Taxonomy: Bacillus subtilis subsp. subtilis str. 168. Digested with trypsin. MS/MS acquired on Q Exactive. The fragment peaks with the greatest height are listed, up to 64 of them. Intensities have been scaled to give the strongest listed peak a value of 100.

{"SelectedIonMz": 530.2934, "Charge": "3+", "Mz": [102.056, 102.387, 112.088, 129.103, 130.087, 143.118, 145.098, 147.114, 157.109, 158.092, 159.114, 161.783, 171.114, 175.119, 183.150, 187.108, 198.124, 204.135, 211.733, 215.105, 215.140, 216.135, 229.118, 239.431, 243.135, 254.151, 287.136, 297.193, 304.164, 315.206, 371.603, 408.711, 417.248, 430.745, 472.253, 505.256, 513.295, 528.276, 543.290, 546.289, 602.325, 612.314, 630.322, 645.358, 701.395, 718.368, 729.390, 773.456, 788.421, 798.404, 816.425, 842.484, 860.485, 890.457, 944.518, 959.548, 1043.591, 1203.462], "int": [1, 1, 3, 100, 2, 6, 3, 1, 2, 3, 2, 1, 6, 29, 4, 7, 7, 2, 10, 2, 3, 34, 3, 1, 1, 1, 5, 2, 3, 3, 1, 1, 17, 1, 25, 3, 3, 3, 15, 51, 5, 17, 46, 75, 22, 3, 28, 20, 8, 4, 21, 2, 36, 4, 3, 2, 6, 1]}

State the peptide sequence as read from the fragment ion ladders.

The neutral mass of the precursor (m/z 530.2934, 3+) is 1587.858 Da.

y ladder (C-terminus first), start = water + proton (19.018):
y1 175.119: +156.101 = R
y2 304.164: +129.045 = E
y3 417.248: +113.084 = L/I
y4 546.289: +129.041 = E
y5 645.358: +99.069 = V
y6 773.456: +128.098 = K
y7 860.485: +87.029 = S
y8 959.548: +99.063 = V
Subtracting the last y ion from MH+: 629.32 = a gap that this step does not resolve

Reading from the N-terminal end, the b series starts at a proton (1.007):
b 472.253: +471.246 = a gap that this step does not resolve
b 543.290: +71.037 = A
b 630.322: +87.032 = S
b 729.390: +99.068 = V
b 816.425: +87.035 = S
b 944.518: +128.093 = K
b 1043.591: +99.073 = V

What the steps support is <gap 471.246>ASVSKVELER; they leave the rest open. L is written for L/I.

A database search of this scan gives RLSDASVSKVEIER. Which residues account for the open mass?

Gap 471.246 -> RLSD (471.244)
Total: 1587.858 Da calculated, 1587.858 Da from the precursor.

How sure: almost certain
Peak assignments:
645.358	y5
546.289	y4
630.322	b6
860.485	y7
216.135	internal-SK
175.119	y1
729.390	b7
472.253	b4
701.395	a7
816.425	b8
773.456	y6
417.248	y3
612.314	b6-H2O
543.290	b5
198.124	internal-SK-H2O
187.108	internal-SV
1043.591	b10
287.136	y2-NH3
602.325	a6
798.404	b8-H2O
215.140	internal-EI-CO
304.164	y2
158.092	y1-NH3
944.518	b9
229.118	internal-VE
528.276	y4-H2O
112.088	imm. R-NH3
513.295	b10-H2O++
315.206	internal-VSK
157.109	y1-H2O
159.114	internal-SV-CO
297.193	internal-VSK-H2O
959.548	y8
243.135	internal-EI
408.711	b8++
430.745	y7++
102.056	imm. E